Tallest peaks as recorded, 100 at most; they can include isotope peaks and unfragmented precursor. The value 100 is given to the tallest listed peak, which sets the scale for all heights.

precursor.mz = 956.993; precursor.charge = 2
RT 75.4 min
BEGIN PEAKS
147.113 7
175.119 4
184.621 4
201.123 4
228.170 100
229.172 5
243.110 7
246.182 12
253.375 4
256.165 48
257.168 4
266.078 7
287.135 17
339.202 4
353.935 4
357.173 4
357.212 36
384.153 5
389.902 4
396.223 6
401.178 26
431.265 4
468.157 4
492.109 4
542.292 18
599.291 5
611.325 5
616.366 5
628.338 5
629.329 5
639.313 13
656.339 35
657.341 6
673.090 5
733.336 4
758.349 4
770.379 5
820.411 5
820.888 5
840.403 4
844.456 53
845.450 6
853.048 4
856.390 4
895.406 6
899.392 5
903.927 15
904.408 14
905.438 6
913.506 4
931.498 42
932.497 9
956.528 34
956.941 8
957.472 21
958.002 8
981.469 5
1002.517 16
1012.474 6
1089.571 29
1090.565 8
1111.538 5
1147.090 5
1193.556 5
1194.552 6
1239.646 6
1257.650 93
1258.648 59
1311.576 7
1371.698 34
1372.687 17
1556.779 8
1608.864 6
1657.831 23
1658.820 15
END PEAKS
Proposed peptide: [+57.0215]-VVTGQNPASASPMGEAIVK (70%); another sequence or form (30%)
Annotation:
147.11,y1
201.12,internal-VT
228.17,a2
229.17,a2 13C
243.11,internal-QN
246.18,y2
256.17,b2
257.17,b2 13C
287.14,internal-TGQ
339.20,b3-H2O
357.21,b3
396.22,b4-H2O
401.18,internal-TGQN
542.29,b5
616.37,y6
628.34,a6
629.33,y13^2
639.31,b6-NH3
656.34,b6
657.34,b6 13C
770.38,y16-NH3^2
820.41,y17-H2O^2
820.89,y17-NH3^2
844.46,y8
931.50,y9
932.50,y9 13C
1002.52,y10
1089.57,y11
1239.65,y13-H2O
1257.65,y13
1258.65,y13 13C
1371.70,y14
1556.78,y16
1657.83,y17
1658.82,y17 13C

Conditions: The sample was taken from Nematostella vectensis. Cleavage enzyme: trypsin. The spectra come from Q Exactive, and fragmentation was by HCD.